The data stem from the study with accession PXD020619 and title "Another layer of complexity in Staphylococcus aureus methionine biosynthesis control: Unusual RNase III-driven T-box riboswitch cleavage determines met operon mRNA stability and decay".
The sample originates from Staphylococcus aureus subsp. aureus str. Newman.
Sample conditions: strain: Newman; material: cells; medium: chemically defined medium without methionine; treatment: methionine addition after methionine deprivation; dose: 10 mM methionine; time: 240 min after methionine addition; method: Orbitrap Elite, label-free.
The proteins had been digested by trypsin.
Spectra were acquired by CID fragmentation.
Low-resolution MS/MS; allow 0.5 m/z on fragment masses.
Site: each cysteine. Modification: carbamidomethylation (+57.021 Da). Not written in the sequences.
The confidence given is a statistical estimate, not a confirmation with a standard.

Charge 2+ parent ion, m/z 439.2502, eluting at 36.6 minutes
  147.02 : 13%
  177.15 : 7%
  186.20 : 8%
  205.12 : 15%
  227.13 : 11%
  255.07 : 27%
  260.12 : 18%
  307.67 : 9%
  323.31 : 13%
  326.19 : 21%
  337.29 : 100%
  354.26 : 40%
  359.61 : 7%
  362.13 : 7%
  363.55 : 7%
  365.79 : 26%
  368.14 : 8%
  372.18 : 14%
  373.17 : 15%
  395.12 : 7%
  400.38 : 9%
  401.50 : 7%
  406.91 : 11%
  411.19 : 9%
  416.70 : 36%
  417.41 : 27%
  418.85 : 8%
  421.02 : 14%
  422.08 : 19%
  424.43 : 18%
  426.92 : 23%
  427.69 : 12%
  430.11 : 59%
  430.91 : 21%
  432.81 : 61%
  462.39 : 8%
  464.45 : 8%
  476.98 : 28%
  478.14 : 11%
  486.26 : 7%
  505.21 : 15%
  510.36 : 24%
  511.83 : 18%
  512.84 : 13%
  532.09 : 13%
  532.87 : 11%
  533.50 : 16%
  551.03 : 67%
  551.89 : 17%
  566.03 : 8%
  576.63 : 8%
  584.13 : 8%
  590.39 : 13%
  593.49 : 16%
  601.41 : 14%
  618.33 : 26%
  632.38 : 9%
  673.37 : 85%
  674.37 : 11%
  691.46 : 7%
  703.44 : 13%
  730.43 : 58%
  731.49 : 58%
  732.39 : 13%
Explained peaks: [(147.02, "y1 +K"), (260.12, "y2 +I"), (373.17, "y3 +I"), (510.36, "y4 +H"), (673.37, "y5 +Y"), (337.29, "y5 2+"), (730.43, "y6 +G"), (365.79, "y6 2+"), (205.12, "b2 +FG"), (368.14, "b3 +Y"), (505.21, "b4 +H"), (618.33, "b5 +I"), (177.15, "a2"), (430.11, "parent-H2O 2+"), (674.37, "y5 M+1")]
ID: FGYHIIK
Probability: 99%
Next best: -
Modifications: none; Formula: C44H64N10O9; Monoisotopic mass: 876.4858 Da; Precursor error: +0.1 ppm; Intensity explained: 37%; Bonds covered: 6 of 6; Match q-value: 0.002; Protein: Foldase protein PrsA (prsA, A6QI23); Location: 236-242; Species: Staphylococcus aureus; Peptide ends: one end was not made by the enzyme; Order not fixed by the main ion series: none